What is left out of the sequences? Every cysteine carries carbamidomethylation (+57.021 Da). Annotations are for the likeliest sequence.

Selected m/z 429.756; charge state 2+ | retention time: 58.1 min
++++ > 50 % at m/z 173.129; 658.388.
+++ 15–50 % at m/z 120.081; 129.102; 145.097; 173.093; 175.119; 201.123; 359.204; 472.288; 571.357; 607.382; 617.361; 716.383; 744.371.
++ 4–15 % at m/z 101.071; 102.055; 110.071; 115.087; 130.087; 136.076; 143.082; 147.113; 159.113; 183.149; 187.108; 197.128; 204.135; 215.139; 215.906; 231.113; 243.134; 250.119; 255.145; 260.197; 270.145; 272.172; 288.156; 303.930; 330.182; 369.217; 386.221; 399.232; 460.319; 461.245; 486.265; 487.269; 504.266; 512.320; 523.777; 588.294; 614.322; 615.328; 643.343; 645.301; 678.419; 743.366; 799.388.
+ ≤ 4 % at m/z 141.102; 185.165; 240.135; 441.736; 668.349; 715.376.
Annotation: 175.12 y1, 272.17 y2, 359.20 y3, 472.29 y4, 571.36 y5, 658.39 y6, 201.12 b2, 288.16 b3, 255.15 y2-NH3, 270.15 b3-H2O, 369.22 b4-H2O, 173.13 a2, 159.11 internal-SV-CO, 187.11 internal-SV
Leading candidate: SLSVLSPR
Conf.: high, 99%
Elemental formula: C37H67N11O12
Intensity explained: 45%
Bond coverage: 6 of 7
Organism: Mus musculus
Measured neutral mass: 857.497 Da

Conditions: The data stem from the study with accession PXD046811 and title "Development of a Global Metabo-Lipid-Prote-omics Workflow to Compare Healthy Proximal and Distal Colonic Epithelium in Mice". Sample origin: Mus musculus. Conditions of this sample: genotype: wild type; health: healthy. The peptides result from digestion with trypsin. Spectra were recorded on Q Exactive HF-X using HCD fragmentation.